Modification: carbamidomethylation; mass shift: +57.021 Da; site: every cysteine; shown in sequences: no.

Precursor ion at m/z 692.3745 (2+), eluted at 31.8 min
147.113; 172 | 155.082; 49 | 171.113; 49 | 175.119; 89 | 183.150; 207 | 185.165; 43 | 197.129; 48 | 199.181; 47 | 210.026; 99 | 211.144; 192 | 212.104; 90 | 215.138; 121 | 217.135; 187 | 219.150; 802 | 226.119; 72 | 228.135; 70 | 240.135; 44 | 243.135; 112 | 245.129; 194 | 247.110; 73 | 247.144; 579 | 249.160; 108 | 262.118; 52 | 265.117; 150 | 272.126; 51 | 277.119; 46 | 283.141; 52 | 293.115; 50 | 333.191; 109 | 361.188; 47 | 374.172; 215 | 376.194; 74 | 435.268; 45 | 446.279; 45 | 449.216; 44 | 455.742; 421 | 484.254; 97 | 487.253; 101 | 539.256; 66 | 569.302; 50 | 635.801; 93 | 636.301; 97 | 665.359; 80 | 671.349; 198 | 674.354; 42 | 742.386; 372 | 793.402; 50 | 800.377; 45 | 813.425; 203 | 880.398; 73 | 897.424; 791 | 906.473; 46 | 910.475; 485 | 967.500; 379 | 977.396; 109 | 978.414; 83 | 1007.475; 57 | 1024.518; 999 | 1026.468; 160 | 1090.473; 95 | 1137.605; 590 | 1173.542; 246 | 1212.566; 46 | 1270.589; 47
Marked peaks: y(1) at 175.12, y(3) at 333.19, y(4) at 446.28, y(7) at 671.35, y(8) at 742.39, y(9) at 813.43, y(10) at 910.48, y(10)++ at 455.74, y(11) at 967.50, y(11)++ at 484.25, y(12) at 1024.52, y(13) at 1137.61, y(13)++ at 569.30, b(2) at 247.14, a(2) at 219.15, GP internal at 155.08, LG internal at 171.11, LT-H2O internal at 197.13, GGP internal at 212.10, LT internal at 215.14, GPA internal at 226.12, LGG internal at 228.14, PAA internal at 240.14, GGPA internal at 283.14
Leading candidate: FVLGGPAAD[-18.0106]AGLTGR
Match confidence: 0.85
Runners-up: none
Mods: dehydration on D9
Formula: C62H98N18O18
Matched intensity: 57%
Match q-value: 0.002
Observed mass: 1382.734 Da
Order taken from the database: F1-V2, D9-G11, T13-G14

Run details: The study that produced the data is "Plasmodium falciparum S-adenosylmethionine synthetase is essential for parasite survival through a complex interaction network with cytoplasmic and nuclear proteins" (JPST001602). Proteins were subjected to digestion with trypsin. Peptides were fragmented with HCD.